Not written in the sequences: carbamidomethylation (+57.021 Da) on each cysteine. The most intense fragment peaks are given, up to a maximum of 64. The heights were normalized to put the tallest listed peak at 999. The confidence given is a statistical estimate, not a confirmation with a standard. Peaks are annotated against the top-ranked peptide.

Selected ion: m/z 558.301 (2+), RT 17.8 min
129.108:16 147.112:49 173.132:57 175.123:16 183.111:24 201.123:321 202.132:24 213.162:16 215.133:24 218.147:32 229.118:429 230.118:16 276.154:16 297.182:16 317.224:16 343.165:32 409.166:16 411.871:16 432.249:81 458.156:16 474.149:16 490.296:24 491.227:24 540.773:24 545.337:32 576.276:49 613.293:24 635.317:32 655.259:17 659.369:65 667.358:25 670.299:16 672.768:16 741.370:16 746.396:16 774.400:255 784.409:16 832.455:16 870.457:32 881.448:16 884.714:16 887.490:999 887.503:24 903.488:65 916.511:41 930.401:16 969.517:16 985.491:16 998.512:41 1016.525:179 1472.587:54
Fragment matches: 147.11: y1 | 201.12: a2 | 218.15: y2 | 229.12: b2 | 317.22: y3 | 432.25: y4 | 545.34: y5 | 659.37: y6 | 774.40: y7 | 870.46: y8-NH3 | 887.49: y8 | 998.51: y9-H2O | 1016.53: y9
Peptide: VELDNIDVAK (99%)
Molecular formula: C48H82N12O18
Calculated monoisotopic mass: 1114.5870 Da
Intensity explained: 74%
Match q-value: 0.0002
Order not shown by the fragments: none

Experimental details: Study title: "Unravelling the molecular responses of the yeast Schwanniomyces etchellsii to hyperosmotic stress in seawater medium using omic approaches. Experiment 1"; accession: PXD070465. The enzyme used for digestion was trypsin. Analysis was carried out on TripleTOF 6600+.